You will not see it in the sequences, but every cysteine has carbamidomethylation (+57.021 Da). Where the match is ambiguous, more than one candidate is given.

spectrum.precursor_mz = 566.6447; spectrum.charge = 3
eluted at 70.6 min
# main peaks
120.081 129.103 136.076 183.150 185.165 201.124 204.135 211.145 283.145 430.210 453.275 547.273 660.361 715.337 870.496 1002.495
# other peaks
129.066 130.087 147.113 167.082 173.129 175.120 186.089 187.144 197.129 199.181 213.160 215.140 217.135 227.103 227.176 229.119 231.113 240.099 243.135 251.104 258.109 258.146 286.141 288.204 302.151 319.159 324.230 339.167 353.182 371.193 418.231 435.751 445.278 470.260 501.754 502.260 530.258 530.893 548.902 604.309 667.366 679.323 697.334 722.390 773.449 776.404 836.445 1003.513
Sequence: PSTPFGQLPLLEVDGK, 99%
Modifications: none
Monoisotopic mass: 1696.9036 Da
Precursor mass error: +5.1 ppm
Intensity explained: 47%
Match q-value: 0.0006
Observed mass: 1696.912 Da
Stretches of unproven order: P1-T3, P4-F5, G6-Q7
Peak identities: 120.081 -> Imm-F, 129.103 -> y1-H2O, 130.087 -> y1-NH3, 147.113 -> y1, 167.082 -> b2-H2O, 204.135 -> y2, 258.146 -> a3, 286.141 -> b3, 302.151 -> PFG internal, 319.159 -> y3, 324.230 -> LPL internal, 418.231 -> y4, 430.210 -> PFGQ internal, 435.751 -> y8 2+, 453.275 -> PLLE internal, 530.258 -> b5, 547.273 -> y5, 660.361 -> y6, 667.366 -> PLLEVD internal, 697.334 -> b7-H2O, 715.337 -> b7, 773.449 -> y7, 870.496 -> y8

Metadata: Digestion enzyme: trypsin. Ions fragmented via HCD.